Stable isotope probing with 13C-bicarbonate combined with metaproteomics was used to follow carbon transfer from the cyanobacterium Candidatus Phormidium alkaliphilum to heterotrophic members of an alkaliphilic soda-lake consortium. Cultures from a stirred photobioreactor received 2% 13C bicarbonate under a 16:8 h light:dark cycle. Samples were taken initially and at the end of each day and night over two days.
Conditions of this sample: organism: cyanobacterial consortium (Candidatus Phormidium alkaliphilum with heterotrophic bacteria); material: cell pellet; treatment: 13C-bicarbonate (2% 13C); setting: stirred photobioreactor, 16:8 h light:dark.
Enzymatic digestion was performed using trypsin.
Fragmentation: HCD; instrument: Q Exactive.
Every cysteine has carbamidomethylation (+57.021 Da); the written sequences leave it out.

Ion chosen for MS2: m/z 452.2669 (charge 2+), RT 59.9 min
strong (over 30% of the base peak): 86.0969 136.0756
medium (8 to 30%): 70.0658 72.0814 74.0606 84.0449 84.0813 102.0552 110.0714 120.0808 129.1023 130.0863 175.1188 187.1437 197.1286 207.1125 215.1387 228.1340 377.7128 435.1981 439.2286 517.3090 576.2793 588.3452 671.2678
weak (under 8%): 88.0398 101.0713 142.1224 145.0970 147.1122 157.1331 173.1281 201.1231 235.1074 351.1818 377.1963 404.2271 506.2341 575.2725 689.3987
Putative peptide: LTTALQTR
Match confidence: confident
Modified residues: none
Bonds covered: 5 of 7
Neutral mass: 902.519 Da
Residues the ladder does not order: L1-T2, Q6-T7
Ion assignments: y1 175.1188 | y3 404.2271 | y4 517.3090 | y5 588.3452 | y6 689.3987 | b2 215.1387 | b2-H2O 197.1286 | a2 187.1437 | imm(T) 74.0606 | imm(Q-NH3) 84.0449 | imm(L/I) 86.0969 | imm(Q) 101.0713